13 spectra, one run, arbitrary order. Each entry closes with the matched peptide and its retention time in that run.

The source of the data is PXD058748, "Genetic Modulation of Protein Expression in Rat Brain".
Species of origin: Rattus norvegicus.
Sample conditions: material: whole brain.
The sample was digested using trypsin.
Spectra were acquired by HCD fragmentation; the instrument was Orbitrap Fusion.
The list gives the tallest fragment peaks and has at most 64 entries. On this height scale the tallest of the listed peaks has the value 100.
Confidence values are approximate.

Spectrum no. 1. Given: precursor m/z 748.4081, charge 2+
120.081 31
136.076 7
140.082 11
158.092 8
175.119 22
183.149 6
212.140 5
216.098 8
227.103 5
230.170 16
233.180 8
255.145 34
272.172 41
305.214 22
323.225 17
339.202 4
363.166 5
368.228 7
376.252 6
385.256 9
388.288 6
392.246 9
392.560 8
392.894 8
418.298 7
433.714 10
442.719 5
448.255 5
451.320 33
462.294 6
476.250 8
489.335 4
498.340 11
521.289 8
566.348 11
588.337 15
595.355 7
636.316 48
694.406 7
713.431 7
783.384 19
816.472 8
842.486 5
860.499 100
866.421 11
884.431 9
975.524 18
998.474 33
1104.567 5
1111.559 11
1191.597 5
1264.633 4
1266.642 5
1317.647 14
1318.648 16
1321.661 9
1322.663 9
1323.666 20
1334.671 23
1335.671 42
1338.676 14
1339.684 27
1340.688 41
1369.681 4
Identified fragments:
120.081 → imm. F
158.092 → y1-NH3
175.119 → y1
216.098 → TN internal
255.145 → y2-NH3
272.172 → y2
305.214 → tag ion
363.166 → FTN internal
368.228 → y3-NH3
385.256 → y3
392.246 → b1
476.250 → FTNL internal
498.340 → y4
521.289 → b2
595.355 → y5-NH3
636.316 → b3
713.431 → y6
783.384 → b4
842.486 → y7-H2O
860.499 → y7
866.421 → b5-H2O
884.431 → b5
975.524 → y8
998.474 → b6
1104.567 → y9
1111.559 → b7
Leading candidate: [+304.2071]-SEDFTNLLPR (99%)
Eluted at 62.9 min

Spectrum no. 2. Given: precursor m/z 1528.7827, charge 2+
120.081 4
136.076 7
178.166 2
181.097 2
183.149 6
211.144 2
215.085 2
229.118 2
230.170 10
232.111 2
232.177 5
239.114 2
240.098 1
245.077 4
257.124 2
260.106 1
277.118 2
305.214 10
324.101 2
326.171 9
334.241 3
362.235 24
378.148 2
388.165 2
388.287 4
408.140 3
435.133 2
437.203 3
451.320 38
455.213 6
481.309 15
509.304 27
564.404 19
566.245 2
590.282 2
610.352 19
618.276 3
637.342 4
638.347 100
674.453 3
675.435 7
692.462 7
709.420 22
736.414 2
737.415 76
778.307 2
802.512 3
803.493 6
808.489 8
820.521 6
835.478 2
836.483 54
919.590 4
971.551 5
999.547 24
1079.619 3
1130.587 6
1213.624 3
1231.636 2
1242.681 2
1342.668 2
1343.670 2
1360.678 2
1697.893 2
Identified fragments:
120.081 → imm. F
136.076 → imm. Y
183.149 → PI-CO internal
211.144 → PI internal
229.118 → EV internal
232.111 → C[+57.0215]V-CO internal
245.077 → DE internal
257.124 → QQ internal
260.106 → C[+57.0215]V internal
277.118 → FE internal
305.214 → tag ion
324.101 → YC[+57.0215] internal
326.171 → PID internal
334.241 → a1
362.235 → b1
388.165 → C[+57.0215]VQ internal
408.140 → DEY internal
451.320 → y1
455.213 → EPID internal
481.309 → a2
509.304 → b2
564.404 → y2
610.352 → a3
618.276 → PIDEY internal
638.347 → b3
674.453 → y3-H2O
675.435 → y3-NH3
692.462 → y3
709.420 → a4
737.415 → b4
778.307 → PIDEYC[+57.0215] internal
802.512 → y4-H2O
803.493 → y4-NH3
808.489 → a5
820.521 → y4
836.483 → b5
919.590 → y5
971.551 → a6
999.547 → b6
1079.619 → y6
1130.587 → b7
1213.624 → b8-H2O
1231.636 → b8
1242.681 → y7
1342.668 → b9-H2O
1343.670 → b9-H2O isotope
1360.678 → b9
Leading candidate: [+304.2071]-GFEVVYMTEPIDEYC[+57.0215]VQQLK[+304.2071] (99%)
Eluted at 83.2 min

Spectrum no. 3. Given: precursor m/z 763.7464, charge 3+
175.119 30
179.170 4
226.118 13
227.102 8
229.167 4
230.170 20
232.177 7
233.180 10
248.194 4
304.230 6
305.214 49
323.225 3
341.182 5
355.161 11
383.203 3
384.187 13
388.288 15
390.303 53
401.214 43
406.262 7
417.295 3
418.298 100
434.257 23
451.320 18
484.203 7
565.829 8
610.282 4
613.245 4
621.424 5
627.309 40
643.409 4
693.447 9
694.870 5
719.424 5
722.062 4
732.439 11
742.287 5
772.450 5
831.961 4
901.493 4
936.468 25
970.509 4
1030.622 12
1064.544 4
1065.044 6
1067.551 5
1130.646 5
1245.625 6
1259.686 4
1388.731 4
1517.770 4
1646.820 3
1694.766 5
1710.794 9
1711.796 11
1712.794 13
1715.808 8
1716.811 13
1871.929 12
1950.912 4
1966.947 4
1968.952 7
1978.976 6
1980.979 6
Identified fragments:
175.119 → y1
226.118 → PQ internal
227.102 → PE internal
305.214 → tag ion
355.161 → PQE internal
383.203 → y3-H2O
384.187 → y3-NH3
390.303 → a1
401.214 → y3
418.298 → b1
484.203 → PQEE internal
565.829 → y7²⁺
610.282 → y5-NH3
613.245 → PQEEE internal
627.309 → y5
643.409 → b3
694.870 → y9²⁺
742.287 → PQEEEE internal
772.450 → b4
831.961 → b9²⁺
901.493 → b5
936.468 → y13²⁺
1130.646 → y7
1259.686 → y8
1388.731 → y9
1517.770 → y10
1646.820 → y11
1871.929 → y13
Leading candidate: [+304.2071]-LPQEEEEAK[+304.2071]PEPER (99%)
Eluted at 29.8 min

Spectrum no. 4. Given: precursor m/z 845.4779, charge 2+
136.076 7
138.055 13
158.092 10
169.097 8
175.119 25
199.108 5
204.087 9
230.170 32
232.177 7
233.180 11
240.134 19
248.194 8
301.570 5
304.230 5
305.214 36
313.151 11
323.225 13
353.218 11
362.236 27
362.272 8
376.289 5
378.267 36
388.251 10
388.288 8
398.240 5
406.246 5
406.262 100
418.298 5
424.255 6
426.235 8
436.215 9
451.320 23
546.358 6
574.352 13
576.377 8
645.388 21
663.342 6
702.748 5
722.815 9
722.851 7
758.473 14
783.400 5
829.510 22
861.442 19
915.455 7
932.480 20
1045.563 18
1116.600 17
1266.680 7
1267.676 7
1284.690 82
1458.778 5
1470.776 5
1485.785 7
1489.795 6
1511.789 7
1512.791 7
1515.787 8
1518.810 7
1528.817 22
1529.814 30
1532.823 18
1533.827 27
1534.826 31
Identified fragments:
158.092 → y1-NH3
169.097 → PA internal
175.119 → y1
199.108 → PT internal
240.134 → PAA internal
305.214 → tag ion
313.151 → PTN internal
353.218 → PAAL internal
378.267 → a1
406.262 → b1
424.255 → PAALA internal
426.235 → PTNL internal
436.215 → y4
546.358 → a3
574.352 → b3
645.388 → b4
663.342 → y6
758.473 → b5
829.510 → b6
861.442 → y8
915.455 → y9-NH3
932.480 → y9
1045.563 → y10
1116.600 → y11
1266.680 → y13-H2O
1267.676 → y13-H2O isotope
1284.690 → y13
Leading candidate: [+304.2071]-TPAALAPTNLSSSR (99%)
Eluted at 41.2 min

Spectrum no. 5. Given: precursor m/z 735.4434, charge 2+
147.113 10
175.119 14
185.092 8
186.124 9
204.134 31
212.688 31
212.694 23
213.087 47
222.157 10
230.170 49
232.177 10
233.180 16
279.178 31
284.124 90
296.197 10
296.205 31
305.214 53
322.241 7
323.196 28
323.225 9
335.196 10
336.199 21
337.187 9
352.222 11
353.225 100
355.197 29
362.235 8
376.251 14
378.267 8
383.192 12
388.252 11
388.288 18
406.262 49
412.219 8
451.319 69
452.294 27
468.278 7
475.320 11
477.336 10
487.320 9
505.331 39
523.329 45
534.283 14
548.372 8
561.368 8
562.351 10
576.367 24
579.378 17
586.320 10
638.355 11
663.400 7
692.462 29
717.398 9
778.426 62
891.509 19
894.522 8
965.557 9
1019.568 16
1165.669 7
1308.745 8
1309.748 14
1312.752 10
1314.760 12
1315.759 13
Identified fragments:
305.214 → tag ion
378.267 → a1
406.262 → b1
451.319 → y1
477.336 → a2
487.320 → b2-H2O
505.331 → b2
548.372 → a3
561.368 → y2-H2O
562.351 → y2-NH3
576.367 → b3
579.378 → y2
663.400 → b4
692.462 → y3
778.426 → b5
891.509 → b6
894.522 → y5
965.557 → y6
1019.568 → b7
Leading candidate: [+304.2071]-TVASDLQK[+304.2071] (99%)
Eluted at 33.3 min

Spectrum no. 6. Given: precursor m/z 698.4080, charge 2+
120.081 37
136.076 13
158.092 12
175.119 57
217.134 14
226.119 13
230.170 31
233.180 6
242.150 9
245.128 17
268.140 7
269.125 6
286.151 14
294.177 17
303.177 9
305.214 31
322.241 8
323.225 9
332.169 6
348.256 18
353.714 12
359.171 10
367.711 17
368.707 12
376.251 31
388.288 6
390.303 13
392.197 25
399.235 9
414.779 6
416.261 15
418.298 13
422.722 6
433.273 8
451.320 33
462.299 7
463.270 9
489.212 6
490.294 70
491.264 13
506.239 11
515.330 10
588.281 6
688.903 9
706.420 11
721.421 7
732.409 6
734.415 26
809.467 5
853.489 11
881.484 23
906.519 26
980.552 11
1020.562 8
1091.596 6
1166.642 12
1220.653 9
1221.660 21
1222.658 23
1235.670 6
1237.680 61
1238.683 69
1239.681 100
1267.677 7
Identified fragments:
120.081 → imm. F
158.092 → y1-NH3
175.119 → y1
286.151 → y2-NH3
303.177 → y2
305.214 → tag ion
348.256 → a1
359.171 → NPF internal
376.251 → b1
392.197 → PFF internal
399.235 → y3-NH3
416.261 → y3
462.299 → a2
490.294 → b2
491.264 → PFFV internal
506.239 → NPFF internal
515.330 → y4
706.420 → a4
732.409 → PFFVLQ internal
734.415 → b4
809.467 → y6
853.489 → a5
881.484 → b5
906.519 → y7
980.552 → b6
1020.562 → y8
Leading candidate: [+304.2071]-ANPFFVLQR (99%)
Eluted at 66.9 min

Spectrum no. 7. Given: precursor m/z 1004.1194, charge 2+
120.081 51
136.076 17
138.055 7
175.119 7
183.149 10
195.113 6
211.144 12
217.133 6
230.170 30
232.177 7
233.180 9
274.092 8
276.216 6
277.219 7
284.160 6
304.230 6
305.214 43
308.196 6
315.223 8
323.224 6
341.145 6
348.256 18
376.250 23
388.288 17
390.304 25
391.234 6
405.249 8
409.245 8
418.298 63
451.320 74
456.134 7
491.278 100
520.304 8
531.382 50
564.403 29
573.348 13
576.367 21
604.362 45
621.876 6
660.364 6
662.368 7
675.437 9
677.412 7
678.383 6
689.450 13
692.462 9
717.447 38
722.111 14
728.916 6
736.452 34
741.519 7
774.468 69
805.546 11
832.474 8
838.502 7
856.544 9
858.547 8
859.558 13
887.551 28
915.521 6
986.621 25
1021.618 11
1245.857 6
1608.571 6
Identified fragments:
305.214 → tag ion
348.256 → a1
376.250 → b1
451.320 → y1
491.278 → b2
564.403 → y2
576.367 → a3
604.362 → b3
675.437 → y3-NH3
689.450 → a4
692.462 → y3
717.447 → b4
774.468 → b5
805.546 → y4
859.558 → a6
887.551 → b6
986.621 → b7
1021.618 → y6
Leading candidate: [+304.2071]-ADLLGIVSELQLK[+304.2071] (99%)
Eluted at 86.0 min

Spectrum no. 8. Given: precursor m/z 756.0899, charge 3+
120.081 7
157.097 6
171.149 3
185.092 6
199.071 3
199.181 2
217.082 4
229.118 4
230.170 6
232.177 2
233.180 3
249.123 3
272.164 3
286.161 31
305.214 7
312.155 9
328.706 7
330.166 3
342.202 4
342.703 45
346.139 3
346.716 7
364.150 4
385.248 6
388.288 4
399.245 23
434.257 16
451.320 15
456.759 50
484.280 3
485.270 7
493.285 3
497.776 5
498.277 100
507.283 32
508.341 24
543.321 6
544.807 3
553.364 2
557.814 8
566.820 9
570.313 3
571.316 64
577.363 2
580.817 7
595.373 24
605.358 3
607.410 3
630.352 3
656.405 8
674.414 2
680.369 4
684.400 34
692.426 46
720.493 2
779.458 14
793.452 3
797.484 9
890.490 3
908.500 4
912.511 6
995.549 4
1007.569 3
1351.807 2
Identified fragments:
120.081 → imm. F
157.097 → SP-CO internal
185.092 → SP internal
199.071 → DT-H2O internal
217.082 → DT internal
229.118 → ID internal
249.123 → TF internal
286.161 → b2²⁺
305.214 → tag ion
312.155 → IDT-H2O internal
330.166 → IDT internal
342.202 → IID internal
342.703 → b3²⁺
346.139 → DTF-H2O internal
346.716 → y4²⁺
364.150 → DTF internal
399.245 → b4²⁺
434.257 → b1
451.320 → y1
456.759 → b5²⁺
498.277 → b6-H2O²⁺
507.283 → b6²⁺
508.341 → y2
543.321 → a2
571.316 → b2
577.363 → y3-H2O
580.817 → b7²⁺
595.373 → y3
630.352 → b8²⁺
656.405 → a3
674.414 → y4-H2O
684.400 → b3
692.426 → y4
779.458 → y5
797.484 → b4
890.490 → y6-H2O
908.500 → y6
912.511 → b5
995.549 → b6-H2O
1007.569 → y7
Leading candidate: [+304.2071]-EHIIDTFVVESPSGK[+304.2071] (99%)
Eluted at 58.5 min

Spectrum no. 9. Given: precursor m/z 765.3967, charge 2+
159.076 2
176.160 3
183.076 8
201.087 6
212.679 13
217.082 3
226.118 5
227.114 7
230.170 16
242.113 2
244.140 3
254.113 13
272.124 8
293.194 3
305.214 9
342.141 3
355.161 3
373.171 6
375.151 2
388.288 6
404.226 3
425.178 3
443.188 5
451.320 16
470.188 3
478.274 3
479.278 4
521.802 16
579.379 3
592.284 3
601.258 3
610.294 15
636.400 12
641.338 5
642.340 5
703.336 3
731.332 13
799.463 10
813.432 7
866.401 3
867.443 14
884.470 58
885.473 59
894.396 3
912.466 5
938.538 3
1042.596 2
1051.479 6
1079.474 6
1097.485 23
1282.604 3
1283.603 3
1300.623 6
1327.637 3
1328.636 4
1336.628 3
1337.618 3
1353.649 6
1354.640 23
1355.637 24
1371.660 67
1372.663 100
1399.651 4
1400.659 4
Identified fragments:
183.076 → b2-H2O
201.087 → b2
254.113 → b3-H2O
272.124 → b3
305.214 → tag ion
355.161 → b4-H2O
373.171 → b4
451.320 → y1
470.188 → b5-H2O
521.802 → y6²⁺
579.379 → y2
636.400 → y3
703.336 → a7
731.332 → b7
799.463 → y4
866.401 → a8
894.396 → b8
938.538 → y5-NH3
1042.596 → y6
1051.479 → a10
1079.474 → b10
Leading candidate: [+42.0106]-ASATDSRYGQK[+304.2071] (99%)
Eluted at 11.7 min

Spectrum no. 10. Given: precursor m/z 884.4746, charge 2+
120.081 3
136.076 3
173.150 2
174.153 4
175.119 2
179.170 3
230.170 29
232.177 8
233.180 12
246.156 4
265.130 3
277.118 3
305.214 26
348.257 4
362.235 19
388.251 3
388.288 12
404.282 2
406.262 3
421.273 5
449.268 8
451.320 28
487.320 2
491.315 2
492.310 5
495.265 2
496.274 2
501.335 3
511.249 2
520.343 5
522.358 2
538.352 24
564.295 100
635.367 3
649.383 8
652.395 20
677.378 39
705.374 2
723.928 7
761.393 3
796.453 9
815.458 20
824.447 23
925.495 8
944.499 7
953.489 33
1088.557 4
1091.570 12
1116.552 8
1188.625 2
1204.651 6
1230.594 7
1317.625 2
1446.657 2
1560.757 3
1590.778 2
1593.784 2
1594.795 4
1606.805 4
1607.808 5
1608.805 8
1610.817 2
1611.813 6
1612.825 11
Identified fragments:
120.081 → imm. F
136.076 → imm. Y
277.118 → FE internal
305.214 → tag ion
362.235 → b1
421.273 → a2
449.268 → b2
451.320 → y1
520.343 → y2-H2O
538.352 → y2
564.295 → b3
635.367 → y3-NH3
649.383 → a4
652.395 → y3
677.378 → b4
796.453 → a5
815.458 → y4
824.447 → b5
925.495 → a6
944.499 → y5
953.489 → b6
1088.557 → a7
1091.570 → y6
1116.552 → b7
1204.651 → y7
1230.594 → b8
1317.625 → b9
Leading candidate: [+304.2071]-GSDIFEYNSK[+304.2071] (99%)
Eluted at 47.0 min

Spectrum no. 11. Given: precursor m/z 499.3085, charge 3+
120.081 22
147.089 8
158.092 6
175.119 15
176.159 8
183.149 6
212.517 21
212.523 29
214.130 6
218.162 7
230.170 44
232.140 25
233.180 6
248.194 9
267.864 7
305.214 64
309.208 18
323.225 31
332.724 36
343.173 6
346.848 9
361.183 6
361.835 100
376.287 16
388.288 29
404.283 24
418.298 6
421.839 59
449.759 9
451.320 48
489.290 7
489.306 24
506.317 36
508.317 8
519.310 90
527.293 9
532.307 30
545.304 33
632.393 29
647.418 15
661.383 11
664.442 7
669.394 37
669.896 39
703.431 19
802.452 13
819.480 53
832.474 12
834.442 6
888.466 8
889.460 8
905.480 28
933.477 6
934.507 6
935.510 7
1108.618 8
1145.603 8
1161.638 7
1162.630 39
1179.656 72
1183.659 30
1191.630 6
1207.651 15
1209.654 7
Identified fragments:
305.214 → tag ion
332.724 → y3²⁺
343.173 → EGR internal
376.287 → a1
404.283 → b1
451.320 → y1
489.306 → y6²⁺
519.310 → b2
632.393 → b3
647.418 → y3-NH3
664.442 → y3
703.431 → b4
832.474 → b5
Leading candidate: [+304.2071]-VDIAEGRK[+304.2071] (99%)
Eluted at 24.7 min

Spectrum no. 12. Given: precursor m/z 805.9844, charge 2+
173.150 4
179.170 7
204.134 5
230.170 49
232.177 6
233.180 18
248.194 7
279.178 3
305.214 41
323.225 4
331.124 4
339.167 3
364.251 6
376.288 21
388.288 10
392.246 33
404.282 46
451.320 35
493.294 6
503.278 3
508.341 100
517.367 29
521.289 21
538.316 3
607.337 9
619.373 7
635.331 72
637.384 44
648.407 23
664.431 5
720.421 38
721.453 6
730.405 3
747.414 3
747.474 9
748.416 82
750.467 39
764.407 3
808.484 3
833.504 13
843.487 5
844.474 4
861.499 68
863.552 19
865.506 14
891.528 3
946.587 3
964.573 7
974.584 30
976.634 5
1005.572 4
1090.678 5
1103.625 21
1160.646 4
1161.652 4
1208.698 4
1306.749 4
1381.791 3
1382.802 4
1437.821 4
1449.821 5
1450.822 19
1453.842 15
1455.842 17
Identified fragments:
305.214 → tag ion
364.251 → a1
392.246 → b1
451.320 → y1
493.294 → a2
503.278 → b2-H2O
508.341 → y2
521.289 → b2
607.337 → a3
619.373 → y3-H2O
635.331 → b3
637.384 → y3
720.421 → a4
730.405 → b4-H2O
748.416 → b4
750.467 → y4
833.504 → a5
843.487 → b5-H2O
844.474 → b5-NH3
861.499 → b5
863.552 → y5
946.587 → a6
974.584 → b6
976.634 → y6
1090.678 → y7
1103.625 → b7
1160.646 → b8
1161.652 → b8 isotope
Leading candidate: [+304.2071]-SENLLLEGK[+304.2071] (99%)
Apparently also in the isolation window: [+304.2071]-VIMVGSGGVGK[+304.2071], charge 2, m/z 806.49; its peaks: b2 517.367, b3 648.407, y4 664.431, y5 721.453, b4 747.474, y6 808.484, y7 865.506, b6 891.528, y8 964.573, b8 1005.572, y10 1208.698
Eluted at 51.8 min

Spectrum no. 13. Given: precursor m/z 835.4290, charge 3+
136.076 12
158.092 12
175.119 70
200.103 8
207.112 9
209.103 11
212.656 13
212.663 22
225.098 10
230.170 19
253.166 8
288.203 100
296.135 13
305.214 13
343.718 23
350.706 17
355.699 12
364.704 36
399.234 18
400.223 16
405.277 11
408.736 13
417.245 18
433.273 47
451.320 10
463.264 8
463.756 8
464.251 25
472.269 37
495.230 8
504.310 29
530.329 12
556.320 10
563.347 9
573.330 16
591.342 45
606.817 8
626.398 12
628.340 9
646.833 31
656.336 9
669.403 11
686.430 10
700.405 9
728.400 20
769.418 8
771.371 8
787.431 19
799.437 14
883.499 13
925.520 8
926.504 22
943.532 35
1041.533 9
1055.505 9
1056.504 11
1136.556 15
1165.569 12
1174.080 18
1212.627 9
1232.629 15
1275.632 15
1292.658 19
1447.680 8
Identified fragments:
136.076 → imm. Y
158.092 → y1-NH3
175.119 → y1
200.103 → AQ internal
209.103 → HA internal
225.098 → SH internal
288.203 → y2
296.135 → ASH internal
305.214 → tag ion
343.718 → y5²⁺
355.699 → b4-H2O²⁺
364.704 → b4²⁺
399.234 → y3-H2O
400.223 → b5²⁺
405.277 → a1
417.245 → y3
433.273 → b1
463.264 → y7-H2O²⁺
463.756 → y7-NH3²⁺
464.251 → b6²⁺
472.269 → y7²⁺
504.310 → b2
556.320 → y4-NH3
563.347 → a3
573.330 → b3-H2O
591.342 → b3
606.817 → b9²⁺
646.833 → y10²⁺
669.403 → y5-NH3
686.430 → y5
700.405 → a4
728.400 → b4
799.437 → b5
925.520 → y7-H2O
926.504 → y7-NH3
943.532 → y7
1041.533 → y8-NH3
1212.627 → b9
1275.632 → y10-NH3
1292.658 → y10
1447.680 → y12-NH3
Leading candidate: [+304.2071]-QASHAQLGDAYDQEIRELR (99%)
Eluted at 38.8 min